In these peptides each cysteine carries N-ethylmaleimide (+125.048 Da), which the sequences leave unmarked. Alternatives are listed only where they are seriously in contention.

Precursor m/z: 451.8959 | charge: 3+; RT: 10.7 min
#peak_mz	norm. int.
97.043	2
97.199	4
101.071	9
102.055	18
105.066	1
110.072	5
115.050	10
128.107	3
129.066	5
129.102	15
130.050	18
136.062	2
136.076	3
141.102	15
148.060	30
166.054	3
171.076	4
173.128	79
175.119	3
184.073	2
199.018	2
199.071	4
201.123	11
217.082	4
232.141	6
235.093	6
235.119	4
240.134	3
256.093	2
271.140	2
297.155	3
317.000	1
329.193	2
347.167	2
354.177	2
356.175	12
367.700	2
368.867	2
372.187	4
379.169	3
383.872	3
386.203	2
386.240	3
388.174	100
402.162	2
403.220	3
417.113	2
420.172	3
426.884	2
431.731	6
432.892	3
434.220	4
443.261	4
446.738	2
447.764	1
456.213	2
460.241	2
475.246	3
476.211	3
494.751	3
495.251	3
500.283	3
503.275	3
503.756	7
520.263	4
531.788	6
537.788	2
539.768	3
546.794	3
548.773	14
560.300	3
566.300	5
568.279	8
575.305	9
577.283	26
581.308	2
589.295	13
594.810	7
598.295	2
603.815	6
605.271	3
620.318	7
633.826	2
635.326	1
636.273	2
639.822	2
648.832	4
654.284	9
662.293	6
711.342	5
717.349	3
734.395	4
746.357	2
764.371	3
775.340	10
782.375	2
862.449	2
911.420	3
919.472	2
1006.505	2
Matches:
#1 SIK[GG]EKPHQGSE (99%)
Chemical formula: C56H92N18O21
Monoisotopic mass: 1352.6684 Da
Precursor error: -1.9 ppm
Matched intensity: 41%
Backbone bonds with an ion: 9 of 10
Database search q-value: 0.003
Source protein: Coiled-coil domain-containing protein 86 (CELE_F53B2.8, Q95QF1)
Organism: Caenorhabditis elegans
Cleavage: one end was not made by the enzyme
Stretches of unproven order: P6-H7
What each peak is: 101.071 (Imm-Q) | 102.055 (Imm-E) | 110.072 (Imm-H) | 130.050 (y1-H2O) | 148.060 (y1) | 173.128 (a2) | 201.123 (b2) | 217.082 (y2-H2O) | 235.093 (y2) | 402.162 (y4-H2O) | 420.172 (y4) | 443.261 (b3) | 456.213 (y8++) | 500.283 (int(K[GG]EK)) | 531.788 (b8++) | 560.300 (b9++) | 568.279 (y9-H2O++) | 577.283 (y9++) | 594.810 (b10-H2O++) | 603.815 (b10++) | 633.826 (y10++) | 636.273 (y6-H2O) | 654.284 (y6) | 764.371 (y7-H2O) | 782.375 (y7) | 911.420 (y8)

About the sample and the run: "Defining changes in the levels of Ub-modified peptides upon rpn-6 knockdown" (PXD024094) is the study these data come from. Sample organism: Caenorhabditis elegans. Study of how proteasome loss changes ubiquitinated peptides in young adult Caenorhabditis elegans. Day-5 adult worms were fed control vector RNAi or rpn-6 RNAi, and diGly-modified peptides were enriched and quantified label-free. The sample: material: whole worms; genotype: wild type; time: day 5 of adulthood; extract: diGly (K-ε-GG) peptide enrichment; treatment: rpn-6 RNAi. Protease for the digest: trypsin. These are HCD spectra acquired on Q Exactive HF.